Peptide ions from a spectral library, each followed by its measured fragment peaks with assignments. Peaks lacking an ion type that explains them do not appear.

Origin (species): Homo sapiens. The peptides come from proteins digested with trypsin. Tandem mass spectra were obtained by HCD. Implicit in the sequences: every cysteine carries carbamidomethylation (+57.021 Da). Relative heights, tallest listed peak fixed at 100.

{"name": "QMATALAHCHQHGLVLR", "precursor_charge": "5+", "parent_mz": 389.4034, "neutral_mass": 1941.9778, "mz_array": [443.23,110.07,419.55,480.93,557.38,560.30,504.61,664.34,628.83,175.12,288.20,387.27,694.44,145.10,209.10,414.18,347.72,538.62,157.13,173.09,538.29,313.13,485.22,298.10,432.19,242.10,155.08,260.11,480.28,101.07,500.36,243.08,185.13,552.29,822.50,551.78,104.05,331.14,959.55,415.17,403.24], "intensity_array": [100,81,70,62,58,56,52,40,33,31,31,29,26,24,21,19,19,18,17,16,15,15,15,14,12,12,11,11,10,10,10,9,9,9,8,8,8,8,7,7,7], "ann": ["y11^3+","H immonium","y10^3+","y12^3+","y5","y9^2+","y13^3+","y11^2+","y10^2+","y1","y2","y3","y6","AT-CO internal","AH internal","b4-H2O","y6^2+","y14^3+ isotope","AL-CO internal","AT internal","y14^3+","b3-H2O","b5-H2O","HC internal","b4","b2-H2O","AT-H2O internal","b2","y8^2+","a1","y4","b2-NH3","AL internal","y9-NH3^2+ isotope","y7","y9-NH3^2+","M immonium","b3","y8","b4-NH3","y7-NH3^2+"]}
Confidence in the match: 0.99

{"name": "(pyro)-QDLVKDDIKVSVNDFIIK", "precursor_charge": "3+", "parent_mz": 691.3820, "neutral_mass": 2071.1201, "mz_array": [129.10,147.11,260.20,472.24,130.09,120.08,377.15,411.22,520.36,359.16,340.15,439.22,416.18,490.23,373.28,581.85,312.16,242.19,343.20], "intensity_array": [100,25,21,17,15,14,12,10,10,9,9,8,8,8,6,6,5,5,3], "ann": ["y1-H2O","y1","y2","KDDI internal","y1-NH3","F immonium","NDF internal","a4","y4","KDD internal","b3","b4","SVND internal","NDFI internal","y3","y10^2+","a3","y2-H2O","VKD internal"]}
Confidence in the match: 0.99

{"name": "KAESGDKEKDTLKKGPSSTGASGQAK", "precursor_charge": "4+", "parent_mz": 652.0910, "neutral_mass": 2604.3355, "mz_array": [129.10,648.08,647.83,826.42,618.32,647.59,759.73,1047.50,816.93,802.74,673.70,487.25,147.11,796.73,759.91,719.37,218.15,490.26,820.41,806.40,990.48,759.42,561.30,588.26,715.88,200.14,845.39,673.37,130.09,808.42,754.05,663.34,587.66,1175.60,544.77,880.97,183.11,329.18,588.31,708.88,630.67,893.42,101.11,311.17], "intensity_array": [100,94,75,48,24,23,21,18,17,17,16,13,12,12,11,11,11,10,10,10,10,10,9,9,9,9,9,9,8,7,7,6,6,6,6,6,6,6,6,5,5,5,5,4], "ann": ["y1-H2O","prec-NH3^4+ isotope","prec-NH3^4+","y25^3+","y7","prec-H2O^4+","y23^3+","y12","y17^2+","y24^3+","y20^3+ isotope","b9^2+","y1","b24^3+","y16^2+ isotope","y8","y2","y5","b25^3+","y9","y11","y16^2+","y6","b6","b13^2+","b2","b8","y20^3+","y1-NH3","b15^2+","b23^3+","b19^3+","y18^3+","y13","b10^2+","y18^2+","b2-NH3","b3","y13^2+","y15^2+","y19^3+","y10","a1","b3-H2O"]}
Confidence in the match: 0.99

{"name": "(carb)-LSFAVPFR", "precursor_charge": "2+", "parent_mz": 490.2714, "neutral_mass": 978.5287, "mz_array": [86.10,129.10,120.08,419.24,589.34,157.10,175.12,518.31,402.21,823.44,70.07,72.08,373.19,226.12,736.41,244.13,306.14,207.11,219.11,235.11,305.16,322.19], "intensity_array": [100,99,82,58,47,45,37,28,26,23,21,21,18,17,17,14,8,8,8,5,5,4], "ann": ["L/I immonium","a1","F immonium","y3","y5","b1","y1","y4","y3-NH3","y7","P immonium","V immonium","b3-H2O","b2-H2O","y6","b2","SFA internal","SF-CO internal","FA internal","SF internal","y2-NH3","y2"]}
Confidence in the match: 0.99

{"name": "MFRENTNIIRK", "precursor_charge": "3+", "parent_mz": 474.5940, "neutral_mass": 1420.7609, "mz_array": [645.87,416.30,104.05,637.35,529.38,893.39,643.43,468.92,678.30,572.33,626.40,779.35,251.12,563.82,120.08,468.59,447.20,303.21,372.74,761.34,390.18,636.86,564.26,322.22,438.69,129.10,265.20,547.26,381.17,216.10,650.31,751.36], "intensity_array": [100,78,63,54,52,38,36,33,32,25,22,21,17,14,11,11,10,8,8,7,7,7,7,6,6,6,6,5,5,5,4,4], "ann": ["y10^2+","y3","M immonium","y10-NH3^2+","y4","b7","y5","prec-NH3^3+","b5","y9^2+","y5-NH3","b6","a2","y9-NH3^2+","F immonium","prec-H2O^3+","b7^2+","y2","y6^2+","b6-H2O","b6^2+","y10-H2O^2+","b4","y5^2+","b7-NH3^2+","y1-H2O","y4^2+","FREN internal","b6-H2O^2+","NT internal","a5","a6"]}
Confidence in the match: 0.99

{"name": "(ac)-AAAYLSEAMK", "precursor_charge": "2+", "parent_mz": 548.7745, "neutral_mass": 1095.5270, "mz_array": [185.09,256.13,565.27,678.35,841.42,136.08,288.12,349.19,228.14,278.16,147.11,207.11,419.20,130.09,217.08,129.10,249.16,478.24,157.10,912.46,235.11,401.20,115.09,143.08,460.23,114.06,306.15,312.16,201.13,277.16,201.09,260.14,270.11,660.34,330.17,983.49,183.11], "intensity_array": [100,56,39,36,25,24,19,15,13,13,12,11,10,8,7,7,7,7,5,5,5,5,4,4,4,3,3,3,3,3,3,3,3,3,1,1,1], "ann": ["b2","b3","y5","y6","y7","Y immonium","SEA internal","y3","a3","y2","y1","AY-CO internal","b4","y1-NH3","SE internal","y1-H2O","YL-CO internal","y4","a2","y8","AY internal","LSEA internal","AA-CO internal","AA internal","y4-H2O","b1","AAY internal","LSE-H2O internal","LS internal","YL internal","EA internal","y2-H2O","SEA-H2O internal","y6-H2O","LSE internal","y9","LS-H2O internal"]}
Confidence in the match: 0.99